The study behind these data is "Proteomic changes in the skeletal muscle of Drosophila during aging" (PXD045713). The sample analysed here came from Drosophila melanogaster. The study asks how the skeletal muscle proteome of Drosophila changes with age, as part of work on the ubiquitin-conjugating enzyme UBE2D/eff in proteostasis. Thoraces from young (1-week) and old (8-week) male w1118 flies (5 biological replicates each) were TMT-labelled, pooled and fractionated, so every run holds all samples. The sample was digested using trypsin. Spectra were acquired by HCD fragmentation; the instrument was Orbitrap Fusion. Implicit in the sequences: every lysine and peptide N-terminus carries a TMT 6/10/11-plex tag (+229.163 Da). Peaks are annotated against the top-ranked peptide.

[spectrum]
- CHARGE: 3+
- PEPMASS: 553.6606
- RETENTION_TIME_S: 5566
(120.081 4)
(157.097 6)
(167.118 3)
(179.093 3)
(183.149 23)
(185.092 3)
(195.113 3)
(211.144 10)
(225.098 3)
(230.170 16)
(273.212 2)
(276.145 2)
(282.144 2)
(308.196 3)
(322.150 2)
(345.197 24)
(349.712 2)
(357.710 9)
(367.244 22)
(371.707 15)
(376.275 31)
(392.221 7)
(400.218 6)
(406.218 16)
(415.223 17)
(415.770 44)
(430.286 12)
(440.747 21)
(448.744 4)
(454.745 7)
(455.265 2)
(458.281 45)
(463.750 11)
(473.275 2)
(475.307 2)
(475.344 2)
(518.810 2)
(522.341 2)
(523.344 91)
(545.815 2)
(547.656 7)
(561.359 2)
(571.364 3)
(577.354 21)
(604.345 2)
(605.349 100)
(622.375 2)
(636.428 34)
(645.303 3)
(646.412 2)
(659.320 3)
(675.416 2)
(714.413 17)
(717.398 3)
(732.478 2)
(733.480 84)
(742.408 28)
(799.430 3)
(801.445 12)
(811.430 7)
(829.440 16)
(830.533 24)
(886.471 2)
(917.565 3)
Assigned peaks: 376.275 is y1 +K, 523.344 is y2 +F, 636.428 is y3 +I, 733.480 is y4 +P, 367.244 is y4++, 830.533 is y5 +P, 415.770 is y5++, 917.565 is y6 +S, 345.197 is b1 +D, 458.281 is b2 +L, 605.349 is b3 +F, 742.408 is b4 +H, 371.707 is b4++, 829.440 is b5 +S, 415.223 is b5++, 463.750 is b6++ +P, 518.810 is y7-H2O++, 811.430 is b5-H2O, 406.218 is b5-H2O++, 454.745 is b6-H2O++, 430.286 is a2, 577.354 is a3, 714.413 is a4, 801.445 is a5, 547.656 is parent-H2O+++, 157.097 is SP-CO internal, 167.118 is PP-CO internal, 183.149 is PI-CO internal, 185.092 is SP internal, 195.113 is PP internal, 211.144 is PI internal, 225.098 is HS internal, 282.144 is SPP internal, 308.196 is PPI internal, 322.150 is HSP internal, 455.265 is PPIF internal, 120.081 is imm(F), 230.170 is cleaved tag
Proposed sequence: DLFHSPPIFK (0.99)
Modifications: only the fixed ones
Chemical formula: C75[13C]8H125N15[15N]2O18
Precursor error: +0.1 ppm
Share of listed intensity explained: 89%
Bond coverage: 9 of 9
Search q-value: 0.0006
Source protein: Apoptosis inhibitor 5 homolog (cass, Q9V431)
Precursor neutral mass: 1657.960 Da
Order taken from the database: none